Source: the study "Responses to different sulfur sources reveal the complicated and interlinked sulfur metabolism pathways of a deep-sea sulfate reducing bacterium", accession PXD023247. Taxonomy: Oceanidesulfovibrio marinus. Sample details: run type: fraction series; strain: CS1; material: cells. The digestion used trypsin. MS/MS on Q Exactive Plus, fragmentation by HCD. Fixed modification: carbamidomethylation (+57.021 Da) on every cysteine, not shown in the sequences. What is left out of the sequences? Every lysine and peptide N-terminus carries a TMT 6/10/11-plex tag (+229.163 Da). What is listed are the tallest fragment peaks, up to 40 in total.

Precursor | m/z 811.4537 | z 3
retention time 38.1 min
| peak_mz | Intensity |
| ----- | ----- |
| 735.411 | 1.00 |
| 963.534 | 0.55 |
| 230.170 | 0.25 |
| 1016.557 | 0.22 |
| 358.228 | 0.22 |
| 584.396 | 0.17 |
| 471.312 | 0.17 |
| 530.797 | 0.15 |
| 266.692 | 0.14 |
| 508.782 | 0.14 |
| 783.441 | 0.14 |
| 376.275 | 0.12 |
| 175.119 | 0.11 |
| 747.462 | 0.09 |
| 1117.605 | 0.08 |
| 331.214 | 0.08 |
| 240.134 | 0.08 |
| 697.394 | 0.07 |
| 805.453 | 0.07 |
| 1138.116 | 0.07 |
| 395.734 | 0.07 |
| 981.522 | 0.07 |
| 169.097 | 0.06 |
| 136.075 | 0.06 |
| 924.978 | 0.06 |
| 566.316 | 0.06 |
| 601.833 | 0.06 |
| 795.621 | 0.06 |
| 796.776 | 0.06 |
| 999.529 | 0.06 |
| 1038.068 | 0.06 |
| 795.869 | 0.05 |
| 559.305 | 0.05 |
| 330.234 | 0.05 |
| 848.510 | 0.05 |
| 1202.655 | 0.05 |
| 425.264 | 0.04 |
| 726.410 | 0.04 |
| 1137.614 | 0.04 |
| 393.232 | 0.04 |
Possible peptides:
1. QILYTDPAALTPEEEKR - firm, 99%
Modifications: only the fixed ones
Chemical formula: C103[13C]8H180N24[15N]2O34
Calculated mass: 2431.3364 Da
Mass error: +1.2 ppm
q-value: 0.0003
Identified fragments:
mz,ion
175.119,y1 +R
266.692,y2^2 +K
331.214,y3^2 +E
395.734,y4^2 +E
1016.557,y6 +PE
508.782,y6^2
1117.605,y7 +T
559.305,y7^2
735.411,y11^2
924.978,y14^2 +YTD
981.522,y15^2 +L
1038.068,y16^2 +I
358.228,b1 +Q
471.312,b2 +I
584.396,b3 +L
747.462,b4 +Y
848.510,b5 +T
963.534,b6 +D
1202.655,b9 +PAA
999.529,y6-NH3
726.410,y11-H2O^2
330.234,a1
805.453,precursor-H2O^3
169.097,int. PA
240.134,int. PAA
136.075,imm(Y)
230.170,whole tag